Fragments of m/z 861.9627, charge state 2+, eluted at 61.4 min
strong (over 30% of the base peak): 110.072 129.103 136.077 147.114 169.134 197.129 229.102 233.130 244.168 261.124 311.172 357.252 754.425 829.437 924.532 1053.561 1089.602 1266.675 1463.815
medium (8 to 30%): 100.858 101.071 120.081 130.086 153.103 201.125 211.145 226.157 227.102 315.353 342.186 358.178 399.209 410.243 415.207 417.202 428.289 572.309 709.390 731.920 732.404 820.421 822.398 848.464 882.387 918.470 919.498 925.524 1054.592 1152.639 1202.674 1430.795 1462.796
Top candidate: PYPVNVEAVYYAPLK
Confidence: almost certain, 98%
Next best: none close
Mods: none | Chemical formula: C84H123N17O22 | Explained intensity: 50% | Backbone bonds with an ion: 10 of 14 | Protein: Small ribosomal subunit protein uS10m (RSM10, Q03201) | Location: 19-33 | Precursor neutral mass: 1721.911 Da | Order taken from the database: P1-Y2, A8-V9, P13-L14
What each peak is: 129.103: y1-H2O, 130.086: y1-NH3, 136.077: immonium Y, 147.114: y1, 233.130: a2, 261.124: b2, 311.172: internal PVN, 357.252: y3, 358.178: b3, 410.243: internal PVNV, 428.289: y4, 754.425: y6, 924.532: y8, 1053.561: y9, 1152.639: y10, 1266.675: y11, 1462.796: y13

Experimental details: The sample comes from Saccharomyces cerevisiae. Protein digestion was performed with trypsin. For these spectra the fragmentation method was HCD.